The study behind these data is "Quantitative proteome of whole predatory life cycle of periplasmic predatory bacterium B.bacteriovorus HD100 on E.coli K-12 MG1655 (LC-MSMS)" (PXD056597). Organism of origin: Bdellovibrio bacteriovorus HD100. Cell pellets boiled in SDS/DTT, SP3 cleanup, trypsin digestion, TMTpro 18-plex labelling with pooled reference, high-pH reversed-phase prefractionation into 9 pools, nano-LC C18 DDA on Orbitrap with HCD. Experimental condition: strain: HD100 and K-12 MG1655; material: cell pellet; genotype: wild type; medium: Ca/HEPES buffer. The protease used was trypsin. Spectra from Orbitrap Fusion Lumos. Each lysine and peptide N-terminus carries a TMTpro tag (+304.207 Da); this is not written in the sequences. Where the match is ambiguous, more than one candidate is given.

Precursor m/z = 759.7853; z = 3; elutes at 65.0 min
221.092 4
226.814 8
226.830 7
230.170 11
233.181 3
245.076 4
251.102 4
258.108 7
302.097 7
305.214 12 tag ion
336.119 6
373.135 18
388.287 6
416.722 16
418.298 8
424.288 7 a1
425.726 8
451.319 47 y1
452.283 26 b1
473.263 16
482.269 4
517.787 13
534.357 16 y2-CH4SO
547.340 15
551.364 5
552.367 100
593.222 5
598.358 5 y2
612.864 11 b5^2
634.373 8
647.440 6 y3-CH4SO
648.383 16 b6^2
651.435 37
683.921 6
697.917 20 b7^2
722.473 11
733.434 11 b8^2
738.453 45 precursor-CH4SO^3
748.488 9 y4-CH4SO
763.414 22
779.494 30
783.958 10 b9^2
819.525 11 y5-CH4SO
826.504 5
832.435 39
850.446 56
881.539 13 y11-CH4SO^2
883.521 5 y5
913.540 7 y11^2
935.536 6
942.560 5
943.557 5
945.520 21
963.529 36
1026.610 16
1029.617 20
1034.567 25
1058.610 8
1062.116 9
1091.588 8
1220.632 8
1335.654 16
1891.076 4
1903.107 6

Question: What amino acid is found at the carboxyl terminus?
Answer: Lysine (K)

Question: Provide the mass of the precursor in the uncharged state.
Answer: By the relation M = (m/z − 1.00728) × 3, M is 2276.334 Da.

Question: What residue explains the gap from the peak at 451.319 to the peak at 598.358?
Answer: Delta = 147.039; match: methionine (M) with oxidation (residue mass 147.035).

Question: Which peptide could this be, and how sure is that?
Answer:
#1 FPNKEAVATIM(+15.99)K	firm, 99%
Likely also present: LESESIAGEDYGAVTK, 3+, precursor 759.74. Ions: b2 547.340, y2 552.367, b3 634.373, y3 651.435, y4 722.473, b4 763.414, y5 779.494, b5 850.446, y6 942.560, b6 963.529, b7 1034.567, b8 1091.588, b9 1220.632, b10 1335.654